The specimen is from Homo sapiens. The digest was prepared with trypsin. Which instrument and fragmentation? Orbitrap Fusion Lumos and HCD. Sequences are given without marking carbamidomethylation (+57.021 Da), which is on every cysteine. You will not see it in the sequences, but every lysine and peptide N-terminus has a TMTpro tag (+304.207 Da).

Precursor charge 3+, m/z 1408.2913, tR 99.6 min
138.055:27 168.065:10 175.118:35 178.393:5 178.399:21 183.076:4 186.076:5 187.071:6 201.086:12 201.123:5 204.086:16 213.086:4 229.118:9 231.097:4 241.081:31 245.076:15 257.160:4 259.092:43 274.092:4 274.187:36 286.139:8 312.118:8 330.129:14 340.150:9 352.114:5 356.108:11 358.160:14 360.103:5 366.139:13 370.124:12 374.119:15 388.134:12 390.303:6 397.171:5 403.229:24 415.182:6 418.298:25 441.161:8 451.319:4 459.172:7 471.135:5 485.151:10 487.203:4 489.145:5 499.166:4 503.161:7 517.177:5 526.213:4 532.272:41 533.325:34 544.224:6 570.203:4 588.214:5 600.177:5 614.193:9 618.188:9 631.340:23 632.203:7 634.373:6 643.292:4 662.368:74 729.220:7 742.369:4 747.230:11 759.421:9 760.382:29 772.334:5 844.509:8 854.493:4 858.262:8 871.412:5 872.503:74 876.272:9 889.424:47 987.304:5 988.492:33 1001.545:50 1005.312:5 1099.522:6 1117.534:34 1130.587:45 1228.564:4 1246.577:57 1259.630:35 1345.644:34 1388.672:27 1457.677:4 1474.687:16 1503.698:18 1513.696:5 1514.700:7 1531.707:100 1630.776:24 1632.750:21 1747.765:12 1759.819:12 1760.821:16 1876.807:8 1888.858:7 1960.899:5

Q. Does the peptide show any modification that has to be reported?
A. Nope.

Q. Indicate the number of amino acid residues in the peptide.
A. The peptide is 33 residues long.

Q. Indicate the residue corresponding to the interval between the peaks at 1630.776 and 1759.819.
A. Here the gap is 129.043, a match for glutamate (E) with its residue mass of 129.043.

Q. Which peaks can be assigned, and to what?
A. 175.118 y1 +R, 274.187 y2 +V, 403.229 y3 +E, 532.272 y4 +E, 631.340 y5 +V, 760.382 y6 +E, 889.424 y7 +E, 988.492 y8 +V, 1117.534 y9 +E, 1246.577 y10 +E, 1345.644 y11 +V, 1474.687 y12 +E, 1531.707 y13 +G, 1630.776 y14 +V, 1759.819 y15 +E, 1888.858 y16 +E, 418.298 b1 +I, 533.325 b2 +D, 662.368 b3 +E, 759.421 b4 +P, 872.503 b5 +I, 1001.545 b6 +E, 1130.587 b7 +E, 1259.630 b8 +E, 1388.672 b9 +E, 1503.698 b10 +D, 1632.750 b11 +E, 1747.765 b12 +D, 1876.807 b13 +E, 257.160 y2-NH3, 742.369 y6-H2O, 871.412 y7-H2O, 1099.522 y9-H2O, 1228.564 y10-H2O, 1513.696 y13-H2O, 854.493 b5-H2O, 390.303 a1, 634.373 a3, 844.509 a5, 183.076 int. EA-H2O, 187.071 int. GE, 201.086 int. EA, 201.123 int. EV-CO, 229.118 int. EV, 231.097 int. EE-CO, 241.081 int. EE-H2O, 245.076 int. DE, 259.092 int. EE, 286.139 int. EVG, 312.118 int. EEA-H2O, 330.129 int. EEA, 340.150 int. EEV-H2O, 356.108 int. EED-H2O, 358.160 int. EEV, 360.103 int. DED, 370.124 int. EEE-H2O, 374.119 int. EED, 388.134 int. EEE, 415.182 int. EEVG, 459.172 int. EEEA, 487.203 int. EVEE, 489.145 int. EDED, 503.161 int. EEED, 517.177 int. EEEE, 1514.700 y13-H2O iso1, 1760.821 y15 iso1

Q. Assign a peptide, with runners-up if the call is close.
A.
  IDEPIEEEEDEDEEEEAEEVGEVEEVEEVEEVR (prob. 99%)

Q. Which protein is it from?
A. DBIRD complex subunit ZNF326 (ZNF326, Q5BKZ1), residues 493 to 525.

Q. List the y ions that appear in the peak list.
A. y1, y2, y3, y4, y5, y6, y7, y8, y9, y10, y11, y12, y13, y14, y15 and y16.

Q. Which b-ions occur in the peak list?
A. b1, b2, b3, b4, b5, b6, b7, b8, b9, b10, b11, b12 and b13.